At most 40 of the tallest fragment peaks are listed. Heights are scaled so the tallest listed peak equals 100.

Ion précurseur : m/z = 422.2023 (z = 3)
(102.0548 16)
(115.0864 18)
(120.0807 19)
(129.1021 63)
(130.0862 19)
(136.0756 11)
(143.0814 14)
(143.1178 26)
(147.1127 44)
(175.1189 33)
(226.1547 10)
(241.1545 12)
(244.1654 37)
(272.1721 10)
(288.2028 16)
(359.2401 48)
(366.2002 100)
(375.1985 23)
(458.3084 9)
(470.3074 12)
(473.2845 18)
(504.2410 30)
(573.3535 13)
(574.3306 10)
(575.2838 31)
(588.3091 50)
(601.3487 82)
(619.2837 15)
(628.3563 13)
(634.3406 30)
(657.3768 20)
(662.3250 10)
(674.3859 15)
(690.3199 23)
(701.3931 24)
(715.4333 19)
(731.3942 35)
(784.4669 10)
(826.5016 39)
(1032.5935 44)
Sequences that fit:
* GFREEAAEAER [99%]
Formula: C52H81N17O20 | Calculated monoisotopic mass: 1263.5844 Da | Cleavages seen: 5 of 10 | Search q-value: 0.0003 | Neutral mass: 1263.585 Da
Marked peaks:
  175.1189 y1 +R
  375.1985 y3 +AE
  504.2410 y4 +E
  575.2838 y5 +A
  619.2837 b5
  690.3199 b6 +A
  662.3250 a6
  102.0548 immonium E
  120.0807 immonium F

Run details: Source species: Nicotiana benthamiana. Sample details: material: leaf nuclear fractions and isolated Cajal bodies; extract: fluorescence-activated sorted nuclei and particles, crosslink reversed; method: label-free, Orbitrap Exploris 480, top20 HCD; pooled peak list. Cleavage enzyme: trypsin. Peaks come from MaxQuant's processed lists, in which most multiply charged fragments are given as 1+.